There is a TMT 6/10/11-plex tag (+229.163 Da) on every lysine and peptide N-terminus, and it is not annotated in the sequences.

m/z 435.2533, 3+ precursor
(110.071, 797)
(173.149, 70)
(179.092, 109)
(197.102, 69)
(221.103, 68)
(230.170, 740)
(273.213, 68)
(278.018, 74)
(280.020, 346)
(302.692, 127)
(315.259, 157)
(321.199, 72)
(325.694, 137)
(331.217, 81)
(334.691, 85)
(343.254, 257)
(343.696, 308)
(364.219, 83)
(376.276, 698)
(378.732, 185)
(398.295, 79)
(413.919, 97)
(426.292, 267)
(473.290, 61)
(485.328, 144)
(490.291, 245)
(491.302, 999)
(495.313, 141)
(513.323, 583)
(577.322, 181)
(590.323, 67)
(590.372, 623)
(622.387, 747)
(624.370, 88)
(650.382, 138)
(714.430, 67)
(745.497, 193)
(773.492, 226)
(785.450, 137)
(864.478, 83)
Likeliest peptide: LM(+15.99)SHVDK
Confidence: 99%
Modifications: oxidation on M2
Chemical formula: C51[13C]8H100N12[15N]2O16S
Intensity explained: 62%
Bonds covered: 6 of 6
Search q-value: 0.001
Order taken from the database: none
Labelled peaks:
m/z 110.071: immonium H
m/z 230.170: tag ion
m/z 315.259: a1
m/z 343.254: b1
m/z 364.219: y4++
m/z 376.276: y1
m/z 413.919: p-CH4SO+++
m/z 426.292: b2-CH4SO
m/z 473.290: y2-H2O
m/z 490.291: b2
m/z 491.302: y2
m/z 513.323: b3-CH4SO
m/z 577.322: b3
m/z 590.372: y3
m/z 650.382: b4-CH4SO
m/z 864.478: b6-CH4SO

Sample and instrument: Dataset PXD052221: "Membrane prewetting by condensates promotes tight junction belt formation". The specimen is from Canis lupus familiaris. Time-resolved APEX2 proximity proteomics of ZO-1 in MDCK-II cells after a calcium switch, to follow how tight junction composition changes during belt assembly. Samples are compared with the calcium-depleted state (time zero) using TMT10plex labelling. Sample details: strain: MDCK-II. The peptides result from digestion with trypsin. The data come from Orbitrap Fusion Lumos.